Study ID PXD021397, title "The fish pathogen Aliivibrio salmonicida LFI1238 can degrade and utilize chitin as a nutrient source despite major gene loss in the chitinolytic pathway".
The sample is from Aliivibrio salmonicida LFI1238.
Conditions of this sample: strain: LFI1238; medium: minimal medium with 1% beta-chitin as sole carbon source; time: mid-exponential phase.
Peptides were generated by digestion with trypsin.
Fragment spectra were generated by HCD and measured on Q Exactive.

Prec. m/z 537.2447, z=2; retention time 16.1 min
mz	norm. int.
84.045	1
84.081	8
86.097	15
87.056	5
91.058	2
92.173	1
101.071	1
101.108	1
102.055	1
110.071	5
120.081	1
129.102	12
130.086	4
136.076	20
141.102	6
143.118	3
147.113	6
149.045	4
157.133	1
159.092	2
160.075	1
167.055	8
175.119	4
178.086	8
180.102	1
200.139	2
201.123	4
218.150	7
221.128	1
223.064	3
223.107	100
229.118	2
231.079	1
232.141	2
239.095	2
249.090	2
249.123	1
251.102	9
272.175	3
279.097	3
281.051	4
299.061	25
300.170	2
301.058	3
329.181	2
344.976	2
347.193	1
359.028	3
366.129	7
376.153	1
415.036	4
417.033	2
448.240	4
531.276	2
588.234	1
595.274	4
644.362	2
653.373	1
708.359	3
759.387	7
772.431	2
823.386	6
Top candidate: SYDLM[Oxidation]TEAK
Conf.: 99%
Could also be: n/a
Mods: oxidation on M5
Precursor error: +0.2 ppm
Share of listed intensity explained: 67%
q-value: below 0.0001
Species: Aliivibrio salmonicida
Neutral mass: 1072.475 Da
Residues the ladder does not order: S1-Y2
Fragment matches: 84.045 [immonium E-H2O], 84.081 [immonium K-NH3], 86.097 [immonium L/I], 101.108 [immonium K], 102.055 [immonium E], 129.102 [y1-H2O], 130.086 [y1-NH3], 136.076 [immonium Y], 147.113 [y1], 200.139 [y2-H2O], 201.123 [y2-NH3], 218.150 [y2], 223.107 [a2], 229.118 [internal-DL], 231.079 [internal-M[Oxidation]T-H2O], 249.090 [internal-M[Oxidation]T], 251.102 [b2], 279.097 [internal-YD], 329.181 [y3-H2O], 347.193 [y3], 366.129 [b3], 376.153 [internal-DLM[Oxidation]], 448.240 [y4], 531.276 [y5-CH4SO], 595.274 [y5], 644.362 [y6-CH4SO], 708.359 [y6], 759.387 [y7-CH4SO], 823.386 [y7]